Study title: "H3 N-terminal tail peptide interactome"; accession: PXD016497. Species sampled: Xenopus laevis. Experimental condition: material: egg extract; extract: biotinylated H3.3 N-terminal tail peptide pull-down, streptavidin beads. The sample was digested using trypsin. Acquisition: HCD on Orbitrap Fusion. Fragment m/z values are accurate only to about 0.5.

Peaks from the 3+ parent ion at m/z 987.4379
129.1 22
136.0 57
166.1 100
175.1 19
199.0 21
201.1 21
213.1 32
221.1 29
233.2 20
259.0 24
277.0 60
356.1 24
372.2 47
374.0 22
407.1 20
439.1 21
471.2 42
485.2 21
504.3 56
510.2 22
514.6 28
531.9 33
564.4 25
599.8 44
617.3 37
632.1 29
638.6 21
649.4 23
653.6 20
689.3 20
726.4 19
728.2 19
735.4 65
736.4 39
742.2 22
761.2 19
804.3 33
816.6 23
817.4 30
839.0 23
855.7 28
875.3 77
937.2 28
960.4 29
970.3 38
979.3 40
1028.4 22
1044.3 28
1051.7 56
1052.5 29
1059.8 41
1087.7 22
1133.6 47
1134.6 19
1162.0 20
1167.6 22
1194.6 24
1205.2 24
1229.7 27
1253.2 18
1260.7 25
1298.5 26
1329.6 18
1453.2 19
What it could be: {"YGAFVKPQHVAVGDYPEEDYGLDDEM(ox)": "good"}
PTMs: oxidation on M26 | Elemental formula: C132H186N30O46S | Mass error: +2.0 ppm | Share of listed intensity explained: 26% | Cleavages seen: 10 of 25 | From protein: MGC132396 protein (tbcb.S, Q3KPK1) | Neutral mass: 2959.292 Da | Order taken from the database: Y1-G2, A3-F4, V5-H9, V12-D14, P16-Y20, L22-E25
Ion assignments:
136.0  immonium Y
166.1  y1+
221.1  b2+
439.1  b4+
510.2  a5+
564.4  b10++
599.8  b11++
649.4  b12++ or b6-NH3+
726.4  b14-H2O++
735.4  b14++
817.4  b15++
1028.4  b9+
1133.6  b20++
1162.0  b21++